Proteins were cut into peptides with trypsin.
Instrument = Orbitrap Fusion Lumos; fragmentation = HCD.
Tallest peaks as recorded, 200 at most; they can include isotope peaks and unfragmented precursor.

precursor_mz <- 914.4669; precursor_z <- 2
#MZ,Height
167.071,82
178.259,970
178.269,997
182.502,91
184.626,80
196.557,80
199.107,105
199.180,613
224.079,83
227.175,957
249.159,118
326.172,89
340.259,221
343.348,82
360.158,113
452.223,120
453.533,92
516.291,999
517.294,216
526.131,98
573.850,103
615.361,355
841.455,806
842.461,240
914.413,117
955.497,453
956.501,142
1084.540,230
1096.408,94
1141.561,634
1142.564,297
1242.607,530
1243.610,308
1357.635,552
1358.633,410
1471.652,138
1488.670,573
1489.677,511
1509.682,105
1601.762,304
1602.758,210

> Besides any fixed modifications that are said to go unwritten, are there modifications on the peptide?
No, there is none to report.

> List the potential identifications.
1) ILIMDTGENPEVPFPR: 99%

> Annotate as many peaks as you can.
y4 (516.291), b2 (227.175), y7 (841.455), y10 (1141.561), a2 (199.180), y13 (1488.670), y12 (1357.635), y11 (1242.607), y13 13C (1489.677), y8 (955.497), y12 13C (1358.633), y5 (615.361), y11 13C (1243.610), y14 (1601.762), y10 13C (1142.564), y7 13C (842.461), b10 (1084.540), b3 (340.259), y4 13C (517.294), y14 13C (1602.758), y8 13C (956.501), y13-NH3 (1471.652), int(IMD) (360.158), int(PEV) (326.172)

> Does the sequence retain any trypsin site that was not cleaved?
None were missed.

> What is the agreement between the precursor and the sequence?
-2.4 ppm, based on a calculated m/z of 914.4691.

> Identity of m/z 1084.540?
Ion b10 is the peak at m/z 1084.540: the first 10 residues (ILIMDTGENP), charge 1+.